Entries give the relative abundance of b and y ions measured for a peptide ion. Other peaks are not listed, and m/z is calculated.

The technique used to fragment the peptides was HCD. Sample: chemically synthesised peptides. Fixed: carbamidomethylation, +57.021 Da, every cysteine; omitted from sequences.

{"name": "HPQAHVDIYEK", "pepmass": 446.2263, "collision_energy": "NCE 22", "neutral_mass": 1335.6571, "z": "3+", "mz_values": [600.306, 286.140, 449.730, 393.188, 667.330, 595.783, 147.113, 571.274, 766.398, 335.675, 531.262, 552.303, 434.215, 439.219, 235.119, 383.703, 551.780, 276.155, 452.232, 974.494, 898.453, 487.751, 903.457], "intensity_values": [1.00, 0.26, 0.21, 0.19, 0.18, 0.16, 0.13, 0.13, 0.11, 0.10, 0.10, 0.08, 0.07, 0.05, 0.04, 0.04, 0.04, 0.03, 0.03, 0.03, 0.02, 0.01, 0.01], "label": ["y10++", "b5++", "b8++", "b7++", "y5", "b10++", "y1", "b5", "y6", "b6++", "b9++", "y4", "b4", "y3", "b2", "y6++", "y9++", "y2", "y7++", "y8", "b8", "y8++", "y7"]}

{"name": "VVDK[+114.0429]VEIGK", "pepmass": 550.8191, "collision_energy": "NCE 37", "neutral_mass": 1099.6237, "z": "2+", "mz_values": [902.494, 204.134, 446.261, 545.329, 317.218, 199.144, 787.467, 1001.563, 147.113, 556.309, 501.285, 314.171, 451.751, 655.377, 394.237], "intensity_values": [1.00, 0.71, 0.52, 0.50, 0.45, 0.31, 0.26, 0.24, 0.18, 0.10, 0.06, 0.05, 0.04, 0.04, 0.03], "label": ["y7", "y2", "y4", "y5", "y3", "b2", "y6", "y8", "y1", "b4", "y8++", "b3", "y7++", "b5", "y6++"]}

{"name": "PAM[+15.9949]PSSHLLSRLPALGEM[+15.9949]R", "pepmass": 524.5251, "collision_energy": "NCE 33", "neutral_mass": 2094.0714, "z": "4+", "mz_values": [629.850, 686.392, 593.989, 573.308, 169.097, 890.480, 316.133, 362.658, 175.119, 322.154, 789.392, 841.954, 503.617, 508.218, 643.001, 754.922, 798.438, 724.308, 587.249, 419.200, 532.628, 737.895, 561.638, 653.850, 475.742, 492.266, 666.680, 436.236], "intensity_values": [1.00, 0.80, 0.78, 0.61, 0.56, 0.48, 0.40, 0.40, 0.34, 0.22, 0.21, 0.20, 0.19, 0.16, 0.16, 0.14, 0.14, 0.13, 0.12, 0.11, 0.09, 0.09, 0.08, 0.05, 0.04, 0.04, 0.04, 0.02], "label": ["y11++", "y12++", "y16+++", "y10++", "b2", "y16++", "b3", "b7++", "y1", "y2", "y7", "y15++", "y13+++", "y4", "y17+++", "y13++", "y14++", "b7", "b6", "b8++", "y14+++", "b14++", "y15+++", "b12++", "b9++", "b14+++", "y18+++", "b12+++"]}

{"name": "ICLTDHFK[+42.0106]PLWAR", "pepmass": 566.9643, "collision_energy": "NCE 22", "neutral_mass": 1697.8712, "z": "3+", "mz_values": [713.385, 793.401, 274.122, 529.260, 656.844, 642.372, 321.690, 548.806, 606.320, 387.206, 480.277, 740.340, 812.478, 1057.514, 432.235], "intensity_values": [1.00, 0.61, 0.20, 0.18, 0.17, 0.15, 0.03, 0.03, 0.03, 0.02, 0.02, 0.02, 0.02, 0.02, 0.01], "label": ["y11++", "y12++", "b2", "b8++", "y10++", "y5", "y5++", "y8++", "y9++", "b3", "y7++", "b6", "y6", "b8", "y3"]}

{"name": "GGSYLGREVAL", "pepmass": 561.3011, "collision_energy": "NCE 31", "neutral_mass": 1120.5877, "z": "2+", "mz_values": [644.373, 757.457, 203.139, 919.463, 132.102, 990.500, 820.395, 202.082, 365.146, 478.230, 410.701, 587.351, 691.352, 1007.552, 115.050, 346.180, 460.764, 379.232], "intensity_values": [1.00, 0.65, 0.46, 0.46, 0.35, 0.35, 0.24, 0.11, 0.08, 0.05, 0.04, 0.04, 0.04, 0.03, 0.02, 0.02, 0.02, 0.01], "label": ["y6", "y7", "y2", "b9", "y1", "b10", "b8", "b3", "b4", "b5", "b8++", "y5", "b7", "y9", "b2", "b7++", "y8++", "y7++"]}

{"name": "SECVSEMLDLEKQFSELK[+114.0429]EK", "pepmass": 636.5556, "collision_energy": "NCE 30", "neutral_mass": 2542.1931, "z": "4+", "mz_values": [804.417, 860.959, 746.904, 217.082, 1034.517, 518.293, 631.377, 690.362, 847.452, 377.113, 760.420, 692.256, 823.296, 926.480, 476.181, 625.841, 776.380, 994.520, 276.155, 1122.579, 147.113, 991.001, 316.192, 563.213, 574.309, 1051.407, 424.230, 497.764, 498.272, 536.614, 617.989], "intensity_values": [1.00, 0.44, 0.36, 0.35, 0.33, 0.31, 0.25, 0.24, 0.23, 0.22, 0.21, 0.18, 0.18, 0.17, 0.16, 0.16, 0.14, 0.14, 0.12, 0.09, 0.08, 0.06, 0.04, 0.04, 0.04, 0.04, 0.03, 0.02, 0.02, 0.02, 0.02], "label": ["y12++", "y13++", "y11++", "b2", "y16++", "y3", "y4", "y10++", "y6", "b3", "y5", "b6", "b7", "y14++", "b4", "y9++", "y18+++", "y7", "y2", "y8", "y1", "y15++", "y4++", "b5", "y13+++", "b9", "y6++", "y7++", "y11+++", "y12+++", "y14+++"]}

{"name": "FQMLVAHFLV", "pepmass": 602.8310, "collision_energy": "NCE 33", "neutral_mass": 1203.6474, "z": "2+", "mz_values": [276.134, 929.528, 515.298, 407.175, 798.487, 586.335, 685.403, 827.423, 414.215, 231.170, 690.364, 118.086, 974.492, 1057.586], "intensity_values": [1.00, 0.31, 0.23, 0.18, 0.16, 0.12, 0.12, 0.12, 0.11, 0.07, 0.07, 0.05, 0.05, 0.04], "label": ["b2", "y8", "y4", "b3", "y7", "y5", "y6", "b7", "b7++", "y2", "b6", "y1", "b8", "y9"]}

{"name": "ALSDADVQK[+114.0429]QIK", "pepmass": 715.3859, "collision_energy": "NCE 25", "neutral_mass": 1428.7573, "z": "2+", "mz_values": [623.325, 1245.643, 972.547, 758.452, 185.128, 1043.584, 1158.611, 147.113, 857.520, 630.393, 579.809, 573.251, 672.320, 679.867, 1283.659, 387.187, 458.225, 260.197, 1170.575, 272.160, 388.255, 1042.516, 522.296, 800.378], "intensity_values": [1.00, 0.61, 0.51, 0.48, 0.33, 0.32, 0.27, 0.24, 0.22, 0.21, 0.17, 0.14, 0.12, 0.12, 0.12, 0.11, 0.11, 0.10, 0.10, 0.08, 0.08, 0.07, 0.06, 0.06], "label": ["y10++", "y10", "y7", "y5", "b2", "y8", "y9", "y1", "y6", "y4", "y9++", "b6", "b7", "y11++", "b11", "b4", "b5", "y2", "b10", "b3", "y3", "b9", "y8++", "b8"]}

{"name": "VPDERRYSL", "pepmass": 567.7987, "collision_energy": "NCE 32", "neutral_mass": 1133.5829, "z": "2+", "mz_values": [412.225, 518.265, 469.738, 347.703, 502.251, 377.204, 694.399, 938.469, 132.102, 197.128, 219.134], "intensity_values": [1.00, 0.36, 0.21, 0.16, 0.11, 0.08, 0.05, 0.05, 0.03, 0.03, 0.03], "label": ["y6++", "y8++", "y7++", "y5++", "b8++", "b6++", "y5", "y7", "y1", "b2", "y2"]}

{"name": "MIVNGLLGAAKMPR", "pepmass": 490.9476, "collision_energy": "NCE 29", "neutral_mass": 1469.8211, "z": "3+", "mz_values": [730.403, 245.132, 843.487, 507.300, 613.856, 422.247, 602.344, 564.321, 673.381, 272.172, 403.212, 531.307, 365.705, 1013.592, 175.119, 670.398, 478.789], "intensity_values": [1.00, 0.49, 0.49, 0.38, 0.33, 0.23, 0.22, 0.18, 0.16, 0.13, 0.13, 0.12, 0.10, 0.09, 0.07, 0.07, 0.06], "label": ["y7", "b2", "y8", "y10++", "y12++", "y8++", "y5", "y11++", "y6", "y2", "y3", "y4", "y7++", "y10", "y1", "y13++", "y9++"]}

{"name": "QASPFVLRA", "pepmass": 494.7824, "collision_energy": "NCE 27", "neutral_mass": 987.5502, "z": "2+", "mz_values": [351.719, 702.430, 789.462, 359.240, 458.309, 200.103, 605.377, 395.235, 287.135, 246.156, 860.499, 450.259, 899.510, 743.409, 303.192], "intensity_values": [1.00, 0.94, 0.79, 0.39, 0.37, 0.35, 0.30, 0.19, 0.16, 0.11, 0.10, 0.09, 0.08, 0.04, 0.02], "label": ["y6++", "y6", "y7", "y3", "y4", "b2", "y5", "y7++", "b3", "y2", "y8", "b8++", "b8", "b7", "y5++"]}

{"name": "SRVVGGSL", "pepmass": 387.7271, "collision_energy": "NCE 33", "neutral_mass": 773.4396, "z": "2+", "mz_values": [556.320, 132.102, 643.352, 442.277, 499.299, 343.209, 219.134, 244.140, 250.153, 531.314, 344.211, 221.642, 276.155, 278.664], "intensity_values": [1.00, 0.88, 0.74, 0.60, 0.51, 0.44, 0.40, 0.07, 0.06, 0.05, 0.04, 0.02, 0.01, 0.01], "label": ["b6", "y1", "b7", "b4", "b5", "b3", "y2", "b2", "b5++", "y6", "y7++", "b4++", "y3", "b6++"]}

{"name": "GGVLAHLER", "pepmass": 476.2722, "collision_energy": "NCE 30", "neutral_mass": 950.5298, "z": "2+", "mz_values": [625.342, 554.305, 738.426, 214.119, 369.716, 277.656, 417.246, 313.174, 175.119, 419.251, 304.162, 327.203, 447.761, 535.299, 398.240, 648.383, 837.494], "intensity_values": [1.00, 0.65, 0.60, 0.52, 0.39, 0.31, 0.24, 0.22, 0.18, 0.10, 0.09, 0.09, 0.05, 0.05, 0.04, 0.03, 0.03], "label": ["y5", "y4", "y6", "b3", "y6++", "y4++", "y3", "y5++", "y1", "y7++", "y2", "b4", "y8++", "b6", "b5", "b7", "y7"]}